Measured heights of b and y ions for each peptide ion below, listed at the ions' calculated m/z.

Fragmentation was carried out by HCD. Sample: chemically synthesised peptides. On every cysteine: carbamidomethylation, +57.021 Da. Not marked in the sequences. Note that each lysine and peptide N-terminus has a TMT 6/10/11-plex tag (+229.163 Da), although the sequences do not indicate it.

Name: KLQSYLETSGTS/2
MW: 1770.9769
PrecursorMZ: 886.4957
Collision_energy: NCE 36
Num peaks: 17
207.098 5 y2
264.119 1 y3
452.199 2 y5
587.428 11 b1
596.379 52 b6^2+
660.900 100 b7^2+
700.512 5 b2
711.424 39 b8^2+
754.940 13 b9^2+
783.451 14 b10^2+
828.571 8 b3
833.974 7 b11^2+
915.603 7 b4
1078.666 11 b5
1191.750 9 b6
1320.793 11 b7
1421.840 2 b8

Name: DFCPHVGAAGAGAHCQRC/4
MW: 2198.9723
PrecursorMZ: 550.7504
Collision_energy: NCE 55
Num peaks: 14
179.048 16 y1
335.150 6 y2
345.197 100 b1
380.652 3 y5^2+
443.708 17 b5^2+
463.208 18 y3
492.266 41 b2
521.753 8 b7^2+
557.271 2 b8^2+
623.239 14 y4
652.296 39 b3
749.349 1 b4
760.298 3 y5
888.356 1 y7

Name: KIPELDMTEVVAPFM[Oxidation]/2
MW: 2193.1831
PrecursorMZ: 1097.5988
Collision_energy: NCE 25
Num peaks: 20
166.053 5 y1
313.122 6 y2
410.174 100 y3
481.212 38 y4
580.280 4 y5
587.428 2 b1
679.348 1 y6
693.907 2 b8^2+
700.512 6 b2
758.428 16 b9^2+
807.962 36 b10^2+
857.497 48 b11^2+
893.015 65 b12^2+
941.542 1 b13^2+
1015.076 3 b14^2+
1154.719 3 b6
1515.849 1 b9
1614.918 2 b10
1713.986 3 b11
1785.023 5 b12

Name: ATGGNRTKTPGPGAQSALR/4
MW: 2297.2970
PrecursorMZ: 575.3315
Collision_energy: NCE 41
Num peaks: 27
175.119 100 y1
288.203 8 y2
301.207 16 b1
359.240 7 y3
393.725 4 b6^2+
400.225 10 y8^2+
402.255 8 b2
446.272 18 y4
449.270 5 b9^3+
459.276 8 b3
500.628 11 b11^3+
516.298 11 b4
551.986 18 b13^3+
574.331 12 y5
575.665 9 b14^3+
618.351 13 b15^3+
630.341 7 b5
645.368 9 y6
647.362 13 b16^3+
673.401 4 b9^2+
702.389 24 y7
756.938 3 y13^2+
799.442 20 y8
827.475 6 b13^2+
856.464 18 y9
953.516 25 y10
1054.564 4 y11

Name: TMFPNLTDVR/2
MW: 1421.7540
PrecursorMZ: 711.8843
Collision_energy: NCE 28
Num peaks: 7
175.119 11 y1
274.187 100 y2
331.218 5 b1
462.258 5 b2
609.327 16 b3
814.442 5 y7
1149.581 53 b8

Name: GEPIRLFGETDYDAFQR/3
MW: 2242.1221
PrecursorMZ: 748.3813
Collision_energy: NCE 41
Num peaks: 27
175.119 59 y1
287.192 12 b1
303.178 9 y2
391.740 16 b5^2+
416.234 75 b2
448.282 3 b6^2+
450.246 7 y3
513.287 21 b3
521.283 100 y4
521.816 3 b7^2+
550.327 5 b8^2+
614.848 11 b9^2+
626.371 17 b4
636.310 10 y5
665.372 5 b10^2+
722.885 60 b11^2+
799.373 34 y6
804.417 5 b12^2+
809.386 2 y13^2+
861.930 68 b13^2+
897.449 9 b14^2+
1015.448 7 y8
1035.012 2 b16^2+
1144.491 2 y9
1201.512 10 y10
1348.580 6 y11
1461.664 4 y12

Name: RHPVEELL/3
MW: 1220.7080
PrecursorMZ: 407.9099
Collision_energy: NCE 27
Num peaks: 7
132.102 16 y1
245.186 1 y2
360.229 3 b4^2+
424.751 10 b5^2+
489.272 100 b6^2+
545.814 43 b7^2+
977.537 2 b6

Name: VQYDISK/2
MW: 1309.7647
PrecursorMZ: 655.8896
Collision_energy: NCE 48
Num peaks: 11
329.239 100 b1
376.276 29 y1
457.297 47 b2
463.308 36 y2
576.392 20 y3
620.361 6 b3
691.419 7 y4
735.387 45 b4
848.472 2 b5
854.482 3 y5
982.541 1 y6

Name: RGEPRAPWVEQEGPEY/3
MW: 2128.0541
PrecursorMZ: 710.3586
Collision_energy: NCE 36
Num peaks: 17
182.081 53 y1
286.671 11 b3^2+
311.124 5 y2
386.271 12 b1
408.177 26 y3
413.248 11 b5^2+
448.767 5 b6^2+
465.198 6 y4
572.335 57 b3
590.333 23 b8^2+
639.867 26 b9^2+
704.388 95 b10^2+
768.418 47 b11^2+
832.939 63 b12^2+
861.450 100 b13^2+
909.976 6 b14^2+
974.497 15 b15^2+

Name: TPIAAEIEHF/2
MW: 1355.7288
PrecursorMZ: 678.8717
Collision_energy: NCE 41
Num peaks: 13
303.145 36 y2
331.218 41 b1
428.271 1 b2
432.188 4 y3
541.355 24 b3
545.272 1 y4
596.332 1 b9^2+
612.392 50 b4
683.429 48 b5
745.352 1 y6
812.472 100 b6
925.556 17 b7
1054.598 14 b8

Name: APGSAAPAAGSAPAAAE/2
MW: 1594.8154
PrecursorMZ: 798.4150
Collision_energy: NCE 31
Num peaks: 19
148.060 7 y1
219.098 4 y2
290.135 8 y3
301.207 12 b1
361.172 3 y4
458.225 100 y5
529.262 9 y6
542.314 3 b4
613.351 14 b5
673.315 1 y8
684.388 86 b6
744.352 1 y9
852.478 13 b8
912.442 4 y11
923.515 14 b9
980.536 6 b10
1067.568 18 b11
1138.605 55 b12
1306.695 1 b14

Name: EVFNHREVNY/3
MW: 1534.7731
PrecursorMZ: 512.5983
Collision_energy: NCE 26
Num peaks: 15
182.081 28 y1
296.124 7 y2
359.213 4 b1
409.201 5 y6^2+
428.729 3 b5^2+
458.281 9 b2
466.223 2 y7^2+
571.301 20 b7^2+
605.350 8 b3
620.835 35 b8^2+
677.857 100 b9^2+
680.336 6 y5
719.393 7 b4
817.395 5 y6
931.438 2 y7